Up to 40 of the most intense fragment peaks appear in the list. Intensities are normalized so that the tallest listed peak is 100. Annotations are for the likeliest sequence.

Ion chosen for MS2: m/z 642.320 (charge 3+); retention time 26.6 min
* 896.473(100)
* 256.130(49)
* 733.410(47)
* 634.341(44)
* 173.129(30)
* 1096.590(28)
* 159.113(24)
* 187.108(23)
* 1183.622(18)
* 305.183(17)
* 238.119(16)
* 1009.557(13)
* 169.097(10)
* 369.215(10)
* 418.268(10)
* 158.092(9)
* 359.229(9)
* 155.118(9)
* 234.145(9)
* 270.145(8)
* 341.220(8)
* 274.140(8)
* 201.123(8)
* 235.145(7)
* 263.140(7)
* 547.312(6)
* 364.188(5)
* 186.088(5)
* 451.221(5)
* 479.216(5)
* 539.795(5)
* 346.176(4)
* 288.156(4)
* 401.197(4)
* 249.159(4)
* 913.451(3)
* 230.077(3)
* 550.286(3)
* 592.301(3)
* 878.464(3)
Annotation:
158.09	a2
186.09	b2
913.45	y8
Sequence: NALDNLELETSVHNNNK, probability 0.60
Probably mixed in: VSSIYVSEIASK, charge 2, m/z 641.85; its peaks: b2 187.11, y2 234.15, b3 274.14, y3 305.18, y4 418.27, y5 547.31, b5 550.29, y6 634.34, y7 733.41, y8 896.47, y9 1009.56, y10 1096.59, y11 1183.62

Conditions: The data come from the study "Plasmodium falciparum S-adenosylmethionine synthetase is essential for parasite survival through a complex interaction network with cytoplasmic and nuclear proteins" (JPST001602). Sample conditions: organism: Plasmodium falciparum; strain: NF54; extract: streptavidin pull-down of biotinylated proteins; method: nanoLC-MS/MS Orbitrap Exploris 480 DDA positive mode. For digestion, trypsin was used. The peptide ions were fragmented by HCD.